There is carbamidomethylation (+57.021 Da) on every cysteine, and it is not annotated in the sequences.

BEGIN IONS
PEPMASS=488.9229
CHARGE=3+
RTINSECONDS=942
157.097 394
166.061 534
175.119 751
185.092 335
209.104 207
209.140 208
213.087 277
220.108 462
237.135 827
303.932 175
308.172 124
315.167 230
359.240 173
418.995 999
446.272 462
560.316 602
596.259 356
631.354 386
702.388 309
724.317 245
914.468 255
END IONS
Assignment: VHAKDPDAANSAIR, probability 0.99
Modified residues: none; Molecular formula: C61H101N21O21; Theoretical neutral mass: 1463.7481 Da; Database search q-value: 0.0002; Source protein: Cadherin 11 (CDH11, B8K205); Position in protein: 405-418; Organism: Equus caballus
Fragment annotation:
175.119  y(1)
185.092  internal-DP-CO
209.104  internal-HA
209.140  a(2)
213.087  internal-DP
237.135  b(2)
308.172  b(3)
315.167  internal-AKD
359.240  y(3)
446.272  y(4)
560.316  y(5)
631.354  y(6)
702.388  y(7)
914.468  y(9)

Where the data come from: The sample was prepared from Equus caballus. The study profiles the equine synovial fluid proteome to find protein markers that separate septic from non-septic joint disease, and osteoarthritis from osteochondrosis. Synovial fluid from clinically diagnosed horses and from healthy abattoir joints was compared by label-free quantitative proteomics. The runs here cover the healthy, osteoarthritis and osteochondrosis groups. Experimental condition: material: synovial fluid; health: osteoarthritis; extract: ProteoMiner low-abundance protein enrichment, on-bead tryptic digest. Enzyme: trypsin. The experiment used Q Exactive as its mass spectrometer.